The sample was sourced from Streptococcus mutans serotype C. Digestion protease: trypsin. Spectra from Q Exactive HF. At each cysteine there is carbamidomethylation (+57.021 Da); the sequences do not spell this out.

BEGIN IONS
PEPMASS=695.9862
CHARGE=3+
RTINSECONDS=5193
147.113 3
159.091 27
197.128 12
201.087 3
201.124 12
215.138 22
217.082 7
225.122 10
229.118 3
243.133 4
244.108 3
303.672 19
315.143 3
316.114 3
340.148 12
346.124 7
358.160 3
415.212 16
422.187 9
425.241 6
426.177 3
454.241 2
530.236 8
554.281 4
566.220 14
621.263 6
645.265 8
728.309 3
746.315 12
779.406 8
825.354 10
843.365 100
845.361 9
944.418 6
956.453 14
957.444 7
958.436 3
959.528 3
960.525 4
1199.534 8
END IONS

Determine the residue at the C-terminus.
K, lysine.

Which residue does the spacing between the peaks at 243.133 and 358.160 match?
Spacing 115.027 -> aspartate (D), residue mass 115.027.

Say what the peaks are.
147.113 → y1+
415.212 → y3+
530.236 → y4+
645.265 → y5+
746.315 → y6+
843.365 → y7+
422.187 → y7++
956.453 → y8+
243.133 → b2+
358.160 → b3+
944.418 → b9+
728.309 → y6-H2O+
825.354 → y7-H2O+
225.122 → b2-H2O+
340.148 → b3-H2O+
554.281 → b5-H2O+
215.138 → a2+
201.087 → internal-EA
201.124 → internal-LD-CO
217.082 → internal-TD
229.118 → internal-LD
244.108 → internal-GW
315.143 → internal-AGW
316.114 → internal-DEA
346.124 → internal-TDE
454.241 → internal-GWIP
566.220 → internal-PTDDH
159.091 → immonium W

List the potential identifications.
- ELDITDEAGWIPTDDHMK | firm

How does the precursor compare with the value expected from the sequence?
m/z (calc) = 695.9860; error = +0.3 ppm.